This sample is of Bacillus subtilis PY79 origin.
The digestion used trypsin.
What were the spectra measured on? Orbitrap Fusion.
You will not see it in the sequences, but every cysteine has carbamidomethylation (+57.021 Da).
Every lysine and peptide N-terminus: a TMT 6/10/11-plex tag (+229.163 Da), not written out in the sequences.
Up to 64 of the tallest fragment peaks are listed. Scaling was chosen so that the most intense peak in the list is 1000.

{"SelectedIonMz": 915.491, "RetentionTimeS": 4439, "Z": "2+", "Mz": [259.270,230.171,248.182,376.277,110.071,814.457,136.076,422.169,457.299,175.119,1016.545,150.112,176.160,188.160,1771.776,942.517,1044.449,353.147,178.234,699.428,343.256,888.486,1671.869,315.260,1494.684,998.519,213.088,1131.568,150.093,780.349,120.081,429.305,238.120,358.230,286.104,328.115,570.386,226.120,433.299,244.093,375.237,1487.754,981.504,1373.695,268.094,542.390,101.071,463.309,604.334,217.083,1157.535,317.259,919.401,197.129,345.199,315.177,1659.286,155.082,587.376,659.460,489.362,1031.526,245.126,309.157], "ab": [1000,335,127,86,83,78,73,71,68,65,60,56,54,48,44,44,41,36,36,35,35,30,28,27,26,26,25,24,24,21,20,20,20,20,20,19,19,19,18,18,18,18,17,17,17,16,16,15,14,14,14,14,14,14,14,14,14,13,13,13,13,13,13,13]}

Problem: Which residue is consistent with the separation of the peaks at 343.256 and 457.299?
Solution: The step is 114.043; asparagine (N) has residue mass 114.043 and matches it.

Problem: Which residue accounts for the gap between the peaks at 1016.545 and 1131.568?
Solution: gap=115.023; residue=aspartate (D); residue mass=115.027

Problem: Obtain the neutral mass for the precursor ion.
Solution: 1828.967 Da, calculated as (m/z − 1.00728) × 2.

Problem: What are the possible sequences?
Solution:
#1 LNIEDQPSLSELSR (very strong)

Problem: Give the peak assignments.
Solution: {"175.12": "y1", "375.24": "y3", "888.49": "y8", "1016.55": "y9", "1131.57": "y10", "1373.70": "y12", "1487.75": "y13", "343.26": "b1", "457.30": "b2", "570.39": "b3", "699.43": "b4", "814.46": "b5", "942.52": "b6", "245.13": "y2-NH3", "998.52": "y9-H2O", "315.26": "a1", "429.31": "a2", "542.39": "a3", "101.07": "imm(Q)", "230.17": "cleaved tag"}

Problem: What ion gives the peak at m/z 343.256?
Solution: m/z 343.256: b1, the first residue (L), charge 1+.